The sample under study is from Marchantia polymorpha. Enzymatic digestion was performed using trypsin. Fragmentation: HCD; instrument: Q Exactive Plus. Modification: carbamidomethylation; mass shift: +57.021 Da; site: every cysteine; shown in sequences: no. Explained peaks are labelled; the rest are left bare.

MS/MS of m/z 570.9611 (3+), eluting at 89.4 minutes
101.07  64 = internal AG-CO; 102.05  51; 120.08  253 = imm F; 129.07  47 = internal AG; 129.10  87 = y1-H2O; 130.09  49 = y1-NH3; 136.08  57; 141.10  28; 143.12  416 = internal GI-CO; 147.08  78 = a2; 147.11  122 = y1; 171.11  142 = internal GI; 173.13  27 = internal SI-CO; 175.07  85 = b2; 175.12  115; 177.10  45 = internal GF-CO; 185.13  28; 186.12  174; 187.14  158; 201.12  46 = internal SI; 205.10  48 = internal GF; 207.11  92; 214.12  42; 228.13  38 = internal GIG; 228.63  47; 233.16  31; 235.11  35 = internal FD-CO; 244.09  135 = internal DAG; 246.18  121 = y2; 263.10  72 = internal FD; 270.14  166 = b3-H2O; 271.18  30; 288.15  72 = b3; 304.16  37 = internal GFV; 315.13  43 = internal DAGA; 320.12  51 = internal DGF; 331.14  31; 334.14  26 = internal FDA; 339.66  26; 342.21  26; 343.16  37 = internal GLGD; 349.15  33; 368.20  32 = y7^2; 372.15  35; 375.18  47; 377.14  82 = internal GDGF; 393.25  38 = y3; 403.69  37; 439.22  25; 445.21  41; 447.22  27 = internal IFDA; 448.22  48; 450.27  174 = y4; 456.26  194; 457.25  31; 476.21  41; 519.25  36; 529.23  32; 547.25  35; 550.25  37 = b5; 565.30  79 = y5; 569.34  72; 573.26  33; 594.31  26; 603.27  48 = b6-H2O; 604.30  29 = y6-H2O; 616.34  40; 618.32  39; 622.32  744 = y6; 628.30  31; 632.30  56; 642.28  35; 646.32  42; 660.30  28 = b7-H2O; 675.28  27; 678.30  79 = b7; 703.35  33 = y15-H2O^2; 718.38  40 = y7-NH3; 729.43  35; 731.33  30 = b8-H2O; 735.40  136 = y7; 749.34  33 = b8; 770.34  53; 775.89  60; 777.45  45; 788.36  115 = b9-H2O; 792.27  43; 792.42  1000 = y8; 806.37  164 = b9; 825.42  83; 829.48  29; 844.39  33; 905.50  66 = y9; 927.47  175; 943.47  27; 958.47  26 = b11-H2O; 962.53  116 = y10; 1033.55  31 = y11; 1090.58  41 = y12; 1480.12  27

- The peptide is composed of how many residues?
  It contains 18 residues.

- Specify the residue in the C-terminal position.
  K = lysine.

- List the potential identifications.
  SSIFDAGAGIGLGDGFVK
Estimated confidence: firm, 99%
Lower-ranked matches: -